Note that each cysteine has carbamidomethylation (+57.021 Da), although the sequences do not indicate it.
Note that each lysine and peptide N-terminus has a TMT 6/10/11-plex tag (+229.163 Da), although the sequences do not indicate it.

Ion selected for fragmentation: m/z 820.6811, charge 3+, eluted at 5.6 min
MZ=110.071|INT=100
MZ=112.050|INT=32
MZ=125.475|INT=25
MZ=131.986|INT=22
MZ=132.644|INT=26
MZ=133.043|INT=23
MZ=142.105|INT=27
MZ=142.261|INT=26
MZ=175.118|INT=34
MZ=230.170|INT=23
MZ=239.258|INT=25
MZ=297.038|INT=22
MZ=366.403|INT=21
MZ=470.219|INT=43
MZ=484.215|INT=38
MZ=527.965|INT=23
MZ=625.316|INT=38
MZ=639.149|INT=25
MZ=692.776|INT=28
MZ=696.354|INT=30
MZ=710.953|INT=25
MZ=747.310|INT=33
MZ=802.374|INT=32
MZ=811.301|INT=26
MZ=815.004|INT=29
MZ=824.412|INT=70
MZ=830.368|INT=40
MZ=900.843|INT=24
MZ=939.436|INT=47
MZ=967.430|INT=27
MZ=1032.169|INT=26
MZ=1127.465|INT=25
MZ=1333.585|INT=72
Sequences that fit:
#1 HSESCHCPCHDQAGHQQR | very strong
Molecular formula: C93[13C]4H147N36[15N]O33S3
Error: -0.6 ppm
Share of listed intensity explained: 66%
Backbone bonds with an ion: 9 of 17
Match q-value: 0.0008
Protein match: Filaggrin family member 2 (Flg2, A0AAA9WWH7)
Protein's organism: Mus musculus
Order not shown by the fragments: H1-C5, P8-C9, G14-Q17
Matched peaks: 110.071 (imm H); 133.043 (imm C(cam)); 175.118 (y1); 230.170 (tag ion); 470.219 (y8²⁺); 484.215 (b6²⁺); 625.316 (y5); 692.776 (b9²⁺); 696.354 (y6); 747.310 (y12²⁺); 802.374 (a5); 815.004 (p-NH3³⁺); 824.412 (y7); 830.368 (b5); 939.436 (y8); 967.430 (b6); 1127.465 (b7); 1333.585 (y11)

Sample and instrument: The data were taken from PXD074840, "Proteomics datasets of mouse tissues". Origin (species): Mus musculus. Experimental condition: strain: C57BL/6N; sex: male and female mixed in TMT set. Enzymatic digestion was performed using trypsin. Instrument: Orbitrap Exploris 240; fragmentation: HCD.